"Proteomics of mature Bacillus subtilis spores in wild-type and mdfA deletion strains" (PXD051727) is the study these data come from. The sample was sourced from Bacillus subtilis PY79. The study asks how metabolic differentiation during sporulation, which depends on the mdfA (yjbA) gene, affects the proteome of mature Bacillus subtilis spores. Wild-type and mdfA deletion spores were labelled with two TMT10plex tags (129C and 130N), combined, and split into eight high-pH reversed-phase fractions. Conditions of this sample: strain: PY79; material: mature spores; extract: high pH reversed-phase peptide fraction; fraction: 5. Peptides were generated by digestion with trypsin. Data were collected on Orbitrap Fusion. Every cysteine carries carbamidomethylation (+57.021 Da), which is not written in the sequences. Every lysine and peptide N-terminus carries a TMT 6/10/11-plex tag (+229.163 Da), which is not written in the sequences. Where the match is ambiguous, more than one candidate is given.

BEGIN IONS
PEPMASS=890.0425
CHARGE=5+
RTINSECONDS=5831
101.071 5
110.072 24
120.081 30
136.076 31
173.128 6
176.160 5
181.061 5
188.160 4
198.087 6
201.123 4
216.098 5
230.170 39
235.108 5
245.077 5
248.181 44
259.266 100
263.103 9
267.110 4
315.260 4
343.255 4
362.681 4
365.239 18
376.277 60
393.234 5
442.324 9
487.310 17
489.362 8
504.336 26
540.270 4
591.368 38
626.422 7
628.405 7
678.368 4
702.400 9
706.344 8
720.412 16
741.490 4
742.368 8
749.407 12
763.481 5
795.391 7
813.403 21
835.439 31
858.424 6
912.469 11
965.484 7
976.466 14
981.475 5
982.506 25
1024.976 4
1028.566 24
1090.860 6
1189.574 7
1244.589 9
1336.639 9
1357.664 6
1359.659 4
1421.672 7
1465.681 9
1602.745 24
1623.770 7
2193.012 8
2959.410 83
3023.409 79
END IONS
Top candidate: YM[+15.9949]TTAYCTALHEFSHESLYQDIKSIFDESQK
Assignment confidence: probable
Modified residues: oxidation on M2; Theoretical neutral mass: 4445.1804 Da; Precursor error: -1.0 ppm; Explained intensity: 52%; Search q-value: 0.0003; Species: Bacillus subtilis
Peak assignments: {"y1": 376.277, "y2": 504.336, "y3": 591.368, "y4": 720.412, "y5": 835.439, "y6": 982.506, "b1": 393.234, "b2": 540.270, "b4": 742.368, "b5": 813.403, "b6": 976.466, "b10": 1421.672, "y2-NH3": 487.310, "y4-H2O": 702.400, "y6-NH3": 965.484, "b4-CH4SO": 678.368, "b5-CH4SO": 749.407, "b5-H2O": 795.391, "b6-CH4SO": 912.469, "b9-CH4SO": 1244.589, "b10-CH4SO": 1357.664, "b12-CH4SO": 1623.770, "a1": 365.239, "int SL-CO": 173.128, "int SQ-H2O": 198.087, "int SL": 201.123, "int SQ": 216.098, "int AY": 235.108, "int DE": 245.077, "int FD": 263.103, "int HE": 267.110, "imm Q": 101.071, "imm H": 110.072, "imm F": 120.081, "imm Y": 136.076, "intact tag": 230.170}